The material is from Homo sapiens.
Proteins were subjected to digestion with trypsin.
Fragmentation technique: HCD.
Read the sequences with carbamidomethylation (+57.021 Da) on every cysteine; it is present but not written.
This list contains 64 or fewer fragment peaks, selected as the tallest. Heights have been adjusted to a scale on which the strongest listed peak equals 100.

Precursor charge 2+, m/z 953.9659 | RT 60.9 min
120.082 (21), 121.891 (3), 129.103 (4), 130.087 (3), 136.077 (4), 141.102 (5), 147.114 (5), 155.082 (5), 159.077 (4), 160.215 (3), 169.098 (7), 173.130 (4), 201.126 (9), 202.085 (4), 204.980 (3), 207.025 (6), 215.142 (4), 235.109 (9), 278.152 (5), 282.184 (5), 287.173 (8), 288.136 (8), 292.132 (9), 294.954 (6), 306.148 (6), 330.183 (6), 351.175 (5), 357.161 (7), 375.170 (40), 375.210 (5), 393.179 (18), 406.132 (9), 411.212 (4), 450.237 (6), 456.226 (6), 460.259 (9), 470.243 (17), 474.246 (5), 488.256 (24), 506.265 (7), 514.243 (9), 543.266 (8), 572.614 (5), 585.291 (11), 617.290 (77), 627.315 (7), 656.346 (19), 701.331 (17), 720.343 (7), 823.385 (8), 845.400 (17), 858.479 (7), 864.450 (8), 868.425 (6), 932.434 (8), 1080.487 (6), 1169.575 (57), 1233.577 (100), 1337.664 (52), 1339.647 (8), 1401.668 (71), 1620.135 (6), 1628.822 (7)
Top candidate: ISFGTPAPGFSSMLYGM(ox)K
Posterior probability: 99%
Lower-ranked matches: none
Elemental formula: C87H131N19O25S2 | Calculated monoisotopic mass: 1905.9005 Da | Precursor mass error: +8.8 ppm | Cleavages seen: 9 of 17 | From protein: Helicase MOV-10 (MOV10, Q9HCE1) | Position in protein: 45-62
Peak identities:
- imm(F), 120.082
- y1-H2O, 129.103
- y1-NH3, 130.087
- imm(Y), 136.077
- internal PA-CO, 141.102
- y1, 147.114
- internal PG, 155.082
- internal GT, 159.077
- internal PA, 169.098
- a2, 173.130
- b2, 201.126
- internal SF, 235.109
- y3-CH4SO, 287.173
- internal FGT-H2O, 288.136
- internal SFG, 292.132
- internal FGT, 306.148
- b3-H2O, 330.183
- y3, 351.175
- internal SFGT, 393.179
- y4-CH4SO, 450.237
- internal PAPGF, 470.243
- b5-H2O, 488.256
- b5, 506.265
- y4, 514.243
- y11-CH4SO++, 585.291
- y11++, 617.290
- y5, 627.315
- b7-H2O, 656.346
- y13++, 701.331
- y7, 845.400
- y8, 932.434
- y11-CH4SO, 1169.575
- y11, 1233.577
- y13-CH4SO, 1337.664
- y13, 1401.668